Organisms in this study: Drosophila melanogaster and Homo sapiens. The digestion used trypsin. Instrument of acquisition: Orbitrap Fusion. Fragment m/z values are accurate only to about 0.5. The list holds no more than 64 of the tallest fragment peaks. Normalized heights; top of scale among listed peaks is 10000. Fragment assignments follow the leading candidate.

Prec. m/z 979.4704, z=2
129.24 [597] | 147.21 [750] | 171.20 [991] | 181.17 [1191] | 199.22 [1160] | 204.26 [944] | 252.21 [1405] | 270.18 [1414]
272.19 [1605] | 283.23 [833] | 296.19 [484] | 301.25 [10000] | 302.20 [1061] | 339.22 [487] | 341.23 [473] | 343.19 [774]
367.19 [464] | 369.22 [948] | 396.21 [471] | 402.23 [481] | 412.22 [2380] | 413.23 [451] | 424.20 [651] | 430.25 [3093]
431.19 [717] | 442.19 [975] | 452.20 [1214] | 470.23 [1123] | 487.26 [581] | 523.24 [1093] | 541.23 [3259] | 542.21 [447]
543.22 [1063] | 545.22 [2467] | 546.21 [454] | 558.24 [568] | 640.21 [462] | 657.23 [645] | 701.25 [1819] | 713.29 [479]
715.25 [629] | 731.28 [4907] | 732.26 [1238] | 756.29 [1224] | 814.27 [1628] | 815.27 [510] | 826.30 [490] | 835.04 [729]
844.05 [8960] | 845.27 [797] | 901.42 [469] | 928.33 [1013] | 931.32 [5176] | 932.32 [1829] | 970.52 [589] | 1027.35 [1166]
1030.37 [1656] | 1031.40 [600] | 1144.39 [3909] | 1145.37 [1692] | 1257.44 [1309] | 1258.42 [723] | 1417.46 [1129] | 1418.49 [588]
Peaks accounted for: 147.21 (y1); 204.26 (y2); 272.19 (b3); 301.25 (y3); 341.23 (a4); 369.22 (b4); 412.22 (y4-18); 430.25 (y4); 431.19 (y4 13C); 442.19 (a5); 452.20 (b5-18); 470.23 (b5); 523.24 (b6-18); 541.23 (b6); 542.21 (b6 13C); 545.22 (y5); 546.21 (y5 13C); 701.25 (b7); 713.29 (y6-18); 731.28 (y6); 732.26 (y6 13C); 814.27 (b8); 815.27 (b8 13C); 826.30 (y7-18); 844.05 (y15^2 or y7); 901.42 (y16^2); 928.33 (b9); 931.32 (y8); 932.32 (y8 13C); 970.52 (prec-18^2); 1027.35 (b10); 1030.37 (y9); 1031.40 (y9 13C); 1144.39 (y10); 1145.37 (y10 13C); 1257.44 (y11); 1258.42 (y11 13C); 1417.46 (y12); 1418.49 (y12 13C)
What it could be: {"VGDPTAC[Carbamidomethyl]INVSIWDEPGK": "99%"}
Elemental formula: C85H132N22O29S
Explained intensity: 79%
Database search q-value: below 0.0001
From protein: SOSS complex subunit B homolog (CG5181, Q9VM17)
Location: 45-62
Organism: Drosophila melanogaster
Residues the ladder does not order: V1-G2, S11-I12